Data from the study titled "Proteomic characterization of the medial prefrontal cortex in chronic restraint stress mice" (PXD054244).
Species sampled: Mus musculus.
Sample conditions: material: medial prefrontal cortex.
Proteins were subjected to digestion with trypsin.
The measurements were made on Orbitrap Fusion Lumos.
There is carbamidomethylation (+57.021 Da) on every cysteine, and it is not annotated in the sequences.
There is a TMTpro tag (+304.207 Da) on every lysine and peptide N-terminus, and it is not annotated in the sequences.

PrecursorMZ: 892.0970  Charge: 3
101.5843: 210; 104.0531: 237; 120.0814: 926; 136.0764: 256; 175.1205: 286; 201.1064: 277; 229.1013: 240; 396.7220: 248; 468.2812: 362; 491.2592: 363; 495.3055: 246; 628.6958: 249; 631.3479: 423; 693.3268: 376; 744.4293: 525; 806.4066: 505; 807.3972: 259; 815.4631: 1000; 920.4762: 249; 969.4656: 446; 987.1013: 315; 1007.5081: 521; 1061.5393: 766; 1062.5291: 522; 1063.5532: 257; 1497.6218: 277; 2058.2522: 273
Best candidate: YYLAMDPMSESLYLSDTNTR - very strong
Modified residues: only the fixed ones; Theoretical neutral mass: 2673.2627 Da; Mass error: +2.4 ppm; Cleavages seen: 10 of 19; From protein: Teneurin-1 (Tenm1, Q9WTS4); Residues: 1245-1264; Observed mass: 2673.269 Da; Order taken from the database: M5-D6, P7-L12, S15-D16, T17-T19
Assignments: b4 (815.4631), b6 (1061.5393), b3 (744.4293), y7 (806.4066), y8 (969.4656), b2 (631.3479), y6 (693.3268), y4 (491.2592), b1 (468.2812), y1 (175.1205), internal PM-CO (201.1064), y14++ (807.3972), Imm-Y (136.0764), internal PM (229.1013), Imm-M (104.0531)